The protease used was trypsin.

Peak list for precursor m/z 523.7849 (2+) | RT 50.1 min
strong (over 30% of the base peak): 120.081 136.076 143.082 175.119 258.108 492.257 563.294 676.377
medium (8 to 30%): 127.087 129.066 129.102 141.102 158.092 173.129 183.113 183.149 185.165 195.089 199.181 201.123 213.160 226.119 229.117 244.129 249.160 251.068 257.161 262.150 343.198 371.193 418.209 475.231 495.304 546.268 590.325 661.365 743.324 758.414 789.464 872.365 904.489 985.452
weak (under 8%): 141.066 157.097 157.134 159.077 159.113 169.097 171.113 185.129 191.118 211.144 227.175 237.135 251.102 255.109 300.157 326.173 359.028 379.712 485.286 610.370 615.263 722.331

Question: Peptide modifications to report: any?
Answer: None.

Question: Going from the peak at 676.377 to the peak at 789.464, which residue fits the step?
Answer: Gap of 113.087 observed, consistent with residue mass 113.084 for leucine or isoleucine (L/I).

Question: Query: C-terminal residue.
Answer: R = arginine.

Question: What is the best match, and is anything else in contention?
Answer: {"AADLIAGPYR": "99%"}

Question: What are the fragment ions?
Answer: y5 (563.294) | b3 (258.108) | y1 (175.119) | imm. Y (136.076) | y6 (676.377) | y4 (492.257) | b2 (143.082) | a4 (343.198) | DL-CO internal (201.123) | b4 (371.193) | y8 (904.489) | y7 (789.464) | LI-CO internal (199.181) | y1-NH3 (158.092) | AG internal (129.066) | y4-NH3 (475.231) | DL internal (229.117) | y3-NH3 (418.209) | y5-NH3 (546.268) | AGP internal (226.119) | IA-CO internal (157.134) | ADL internal (300.157) | LI internal (227.175) | IA internal (185.129)

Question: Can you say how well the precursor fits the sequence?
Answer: Theoretical m/z 523.7851; mass error -0.4 ppm.

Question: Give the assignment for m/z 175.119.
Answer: That's y1 at m/z 175.119, in other words the last residue (R), charge 1+.

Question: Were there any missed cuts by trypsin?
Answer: None present.